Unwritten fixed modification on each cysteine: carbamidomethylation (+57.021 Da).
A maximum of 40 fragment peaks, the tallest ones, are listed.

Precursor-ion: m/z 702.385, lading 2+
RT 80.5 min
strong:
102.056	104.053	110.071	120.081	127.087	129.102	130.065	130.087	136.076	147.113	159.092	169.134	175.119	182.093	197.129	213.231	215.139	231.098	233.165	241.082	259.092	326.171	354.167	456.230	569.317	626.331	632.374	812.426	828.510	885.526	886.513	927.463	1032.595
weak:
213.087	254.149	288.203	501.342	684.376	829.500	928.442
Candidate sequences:
1. EEIFGPVMQIIK (confidence 0.99)
Chemical formula: C65H106N14O18S; Share of listed intensity explained: 59%; Backbone bonds with an ion: 7 of 11; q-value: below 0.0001; Protein: aldehyde dehydrogenase (NAD(+)) (DPMN_103504, A0A9D4HA63); Species: Dreissena polymorpha; Precursor neutral mass: 1402.755 Da
What each peak is: 102.056 = a(1) | 104.053 = imm(M) | 120.081 = imm(F) | 129.102 = y(1)-H2O | 130.087 = y(1)-NH3 | 147.113 = y(1) | 169.134 = int PV-CO | 197.129 = int PV | 231.098 = a(2) | 241.082 = b(2)-H2O | 254.149 = int GPV | 259.092 = b(2) | 354.167 = b(3)-H2O | 456.230 = int PVMQ | 501.342 = y(4) | 569.317 = int PVMQI | 632.374 = y(5) | 828.510 = y(7) | 885.526 = y(8) | 1032.595 = y(9)

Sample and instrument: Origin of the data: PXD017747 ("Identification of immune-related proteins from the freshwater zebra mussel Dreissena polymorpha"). organism=Dreissena polymorpha. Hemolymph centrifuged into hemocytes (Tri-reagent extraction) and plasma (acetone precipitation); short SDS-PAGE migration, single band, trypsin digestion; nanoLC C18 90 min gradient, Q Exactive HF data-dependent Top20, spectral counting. The peptides come from proteins digested with trypsin. Source instrument: Q Exactive HF.